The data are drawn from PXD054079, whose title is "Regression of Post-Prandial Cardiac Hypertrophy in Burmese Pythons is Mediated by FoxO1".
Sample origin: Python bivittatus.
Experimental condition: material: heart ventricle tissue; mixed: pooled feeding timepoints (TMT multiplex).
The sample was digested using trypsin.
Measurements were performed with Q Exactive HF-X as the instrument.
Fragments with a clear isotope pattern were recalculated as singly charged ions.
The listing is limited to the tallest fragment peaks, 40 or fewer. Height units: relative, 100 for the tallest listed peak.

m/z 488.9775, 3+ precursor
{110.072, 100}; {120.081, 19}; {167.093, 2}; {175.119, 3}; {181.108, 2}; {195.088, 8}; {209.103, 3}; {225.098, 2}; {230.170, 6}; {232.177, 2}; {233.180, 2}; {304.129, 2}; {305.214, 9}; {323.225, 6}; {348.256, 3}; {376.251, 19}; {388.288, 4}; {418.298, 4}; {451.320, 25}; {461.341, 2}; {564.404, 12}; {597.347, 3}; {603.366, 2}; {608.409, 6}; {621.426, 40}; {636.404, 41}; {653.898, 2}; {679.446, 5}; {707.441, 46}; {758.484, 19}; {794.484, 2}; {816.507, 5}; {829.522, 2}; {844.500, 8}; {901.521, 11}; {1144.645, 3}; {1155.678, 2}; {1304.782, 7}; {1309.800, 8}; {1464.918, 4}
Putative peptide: [TMTpro]-ALFAHGLK[TMTpro]
Confidence: very strong
Calculated monoisotopic mass: 1463.9110 Da | Cleavages seen: 6 of 7 | Source protein: N-acetyltransferase family 8 member 3-like (LOC103053349, A0A9F2RFX4) | Residues: 118-125 | Neutral mass: 1463.911 Da | Residues whose order the peaks leave open: L2-F3
Peak labels:
110.07 immonium H
707.44 b4+
636.40 b3+
621.43 y3+
451.32 y1+
376.25 b1+
758.48 y4+
120.08 immonium F
564.40 y2+
901.52 b6+
305.21 tag ion
844.50 b5+
195.09 internal HG
608.41 a3+
679.45 a4+
816.51 a5+
1464.92 prec+
348.26 a1+
209.10 internal AH
461.34 a2+
181.11 internal AH-CO
829.52 y5+
167.09 internal HG-CO